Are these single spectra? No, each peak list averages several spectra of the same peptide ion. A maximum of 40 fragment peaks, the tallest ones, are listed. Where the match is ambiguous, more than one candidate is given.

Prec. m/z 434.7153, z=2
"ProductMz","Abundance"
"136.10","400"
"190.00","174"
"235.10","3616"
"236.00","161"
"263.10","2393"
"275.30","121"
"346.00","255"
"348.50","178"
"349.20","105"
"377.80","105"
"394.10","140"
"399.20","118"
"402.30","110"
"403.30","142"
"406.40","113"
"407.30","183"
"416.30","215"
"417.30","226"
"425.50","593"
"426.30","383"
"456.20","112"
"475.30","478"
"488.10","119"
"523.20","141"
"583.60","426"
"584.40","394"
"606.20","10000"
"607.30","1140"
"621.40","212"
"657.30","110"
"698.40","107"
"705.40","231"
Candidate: YVMEAGAK
Estimated confidence: almost certain, 99%
Explained intensity: 78%
Protein match: Small ribosomal subunit protein uS3 (rps3, O60128)
Order not shown by the fragments: A5-K8
Explained peaks: 235.10 -> a2, 263.10 -> b2, 346.00 -> y4, 475.30 -> y5, 606.20 -> y6, 607.30 -> y6 13C, 705.40 -> y7

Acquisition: Species: Schizosaccharomyces pombe. Tandem mass spectra were obtained by CID. Expect fragment mass errors of up to 0.5 m/z.